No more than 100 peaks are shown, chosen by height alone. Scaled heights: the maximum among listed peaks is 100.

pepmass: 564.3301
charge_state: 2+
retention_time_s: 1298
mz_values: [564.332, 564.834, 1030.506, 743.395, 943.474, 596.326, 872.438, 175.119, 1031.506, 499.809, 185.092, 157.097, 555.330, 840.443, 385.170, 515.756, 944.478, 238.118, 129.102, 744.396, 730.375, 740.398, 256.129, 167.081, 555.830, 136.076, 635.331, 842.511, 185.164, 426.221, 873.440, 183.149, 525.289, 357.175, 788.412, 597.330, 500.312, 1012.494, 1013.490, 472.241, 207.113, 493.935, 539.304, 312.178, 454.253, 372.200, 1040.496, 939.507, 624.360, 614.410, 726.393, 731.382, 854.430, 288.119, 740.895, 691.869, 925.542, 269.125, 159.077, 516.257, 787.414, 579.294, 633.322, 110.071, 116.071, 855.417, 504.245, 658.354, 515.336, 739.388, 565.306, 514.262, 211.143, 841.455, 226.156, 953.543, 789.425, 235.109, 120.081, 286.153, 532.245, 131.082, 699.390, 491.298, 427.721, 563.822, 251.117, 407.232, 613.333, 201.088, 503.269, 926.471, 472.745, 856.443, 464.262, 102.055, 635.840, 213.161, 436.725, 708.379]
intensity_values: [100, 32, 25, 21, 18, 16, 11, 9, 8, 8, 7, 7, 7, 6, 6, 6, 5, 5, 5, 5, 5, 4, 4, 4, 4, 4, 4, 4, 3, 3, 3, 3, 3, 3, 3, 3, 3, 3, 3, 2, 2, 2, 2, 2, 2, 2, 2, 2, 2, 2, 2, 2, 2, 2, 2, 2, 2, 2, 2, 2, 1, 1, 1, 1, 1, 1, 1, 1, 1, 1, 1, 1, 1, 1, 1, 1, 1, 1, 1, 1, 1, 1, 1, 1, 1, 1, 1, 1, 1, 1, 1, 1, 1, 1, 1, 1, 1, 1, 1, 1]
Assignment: ERVEVLNLR (confident)
Formula: C48H86N16O15
Theoretical neutral mass: 1126.6459 Da
Bonds covered: 5 of 8
From protein: MmcQ/YjbR family DNA-binding protein (Amuc_0880, B2UQH8)
Residues: 173-181
Neutral mass: 1126.646 Da
Order taken from the database: V3-E4, L6-L8
Peaks accounted for:
102.055	a1
175.119	y1
269.125	b2-NH3
286.153	b2
491.298	y8-NH3^2
499.809	y8^2
500.312	y8^2+i
514.262	b4
515.336	y4
555.330	prec-H2O^2
555.830	prec-H2O^2+i
564.332	prec^2
564.834	prec^2+i
613.333	b5
614.410	y5
842.511	y7
925.542	a8
953.543	b8
Probably co-isolated: VLPISDKVTDVAAAHR [z=3] - b2 213.161, y2 312.178, y4 454.253, y5 525.289, y6 624.360, y7 739.388, y9 939.507

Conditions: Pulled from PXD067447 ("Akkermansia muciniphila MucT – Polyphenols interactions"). The sample derives from Akkermansia muciniphila ATCC BAA-835. Conditions of this sample: strain: MucT (ATCC BAA-835); material: cells; medium: basal medium; treatment: vehicle control; time: 21 h. Cleavage enzyme: trypsin. Instrument: Orbitrap Exploris 480, HCD.